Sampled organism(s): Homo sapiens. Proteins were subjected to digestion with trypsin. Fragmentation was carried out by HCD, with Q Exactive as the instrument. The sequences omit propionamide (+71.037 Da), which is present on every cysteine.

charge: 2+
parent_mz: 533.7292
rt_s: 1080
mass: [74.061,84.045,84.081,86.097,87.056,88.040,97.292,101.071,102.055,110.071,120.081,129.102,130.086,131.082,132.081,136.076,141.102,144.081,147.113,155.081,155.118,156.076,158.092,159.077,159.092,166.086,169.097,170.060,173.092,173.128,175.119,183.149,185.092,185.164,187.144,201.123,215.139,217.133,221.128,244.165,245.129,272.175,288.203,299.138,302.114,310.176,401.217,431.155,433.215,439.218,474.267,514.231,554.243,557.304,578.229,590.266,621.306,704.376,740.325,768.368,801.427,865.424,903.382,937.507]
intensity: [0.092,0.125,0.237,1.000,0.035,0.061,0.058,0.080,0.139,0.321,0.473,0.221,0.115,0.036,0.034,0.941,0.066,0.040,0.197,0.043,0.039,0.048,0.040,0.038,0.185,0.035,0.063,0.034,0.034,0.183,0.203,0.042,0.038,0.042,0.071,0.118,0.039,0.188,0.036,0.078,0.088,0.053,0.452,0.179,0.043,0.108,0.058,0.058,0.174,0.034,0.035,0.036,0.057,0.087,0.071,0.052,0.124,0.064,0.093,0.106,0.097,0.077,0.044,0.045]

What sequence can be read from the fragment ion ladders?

Precursor at m/z 533.7292 and 2+, hence neutral mass 1065.444 Da.

With water plus a proton (19.018) as the starting point, the y ladder from the C-terminus reads:
y1 147.113: +128.095 = K
y2 310.176: +163.063 = Y
y3 439.218: +129.042 = E
y4 554.243: +115.025 = D
y5 740.325: +186.082 = W
y6 903.382: +163.057 = Y
Step from the final y ion to the whole peptide (MH+): 163.07 = Y

The spectrum is assigned to YYWDEYK, calculated mass 1065.444 Da.

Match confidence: 99%
Fragment matches: E-H2O immonium 84.045 | K-NH3 immonium 84.081 | D immonium 88.040 | E immonium 102.055 | y1-H2O 129.102 | y1-NH3 130.086 | Y immonium 136.076 | y1 147.113 | W immonium 159.092 | a2 299.138 | y2 310.176 | int WDE 431.155 | y3 439.218 | y4 554.243 | y5 740.325 | y6 903.382